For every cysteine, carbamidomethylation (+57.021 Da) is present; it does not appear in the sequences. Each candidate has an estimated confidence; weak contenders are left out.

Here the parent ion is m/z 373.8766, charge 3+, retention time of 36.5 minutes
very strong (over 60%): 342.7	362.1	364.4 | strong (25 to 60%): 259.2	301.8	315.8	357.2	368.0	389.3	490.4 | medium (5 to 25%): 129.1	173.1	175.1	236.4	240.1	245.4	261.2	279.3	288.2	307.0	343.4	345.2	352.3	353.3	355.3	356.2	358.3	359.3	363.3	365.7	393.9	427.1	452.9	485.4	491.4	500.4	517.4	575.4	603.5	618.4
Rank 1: EMQIKTTLR [0.98]
PTMs: none
Elemental formula: C47H86N14O15S
Mass error: -3.4 ppm
Explained intensity: 27%
Bond coverage: 6 of 8
Assignments:
389.3: y3
490.4: y4
315.8: b5(2+)
368.0: precursor-18(3+)
357.2: b6-18(2+) or y6-18(2+)
288.2: y2
307.0: b5-18(2+)
491.4: y4 13C
175.1: y1
261.2: b2
618.4: y5

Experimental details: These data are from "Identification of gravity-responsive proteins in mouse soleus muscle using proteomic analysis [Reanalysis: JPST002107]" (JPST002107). Biological source: Mus musculus. Proteomic study of mouse soleus muscle under altered gravity (spaceflight, hypergravity and hindlimb unloading) to find gravity-responsive proteins linked to muscle and bone loss. Muscles from male C57BL/6J mice were analysed against matched controls, and soluble and insoluble protein fractions appear to have been measured separately. Protease used: trypsin. Mass spectrometer: LTQ Orbitrap Elite. Fragmentation method: CID. MS2 resolution: low (0.5 m/z tolerance).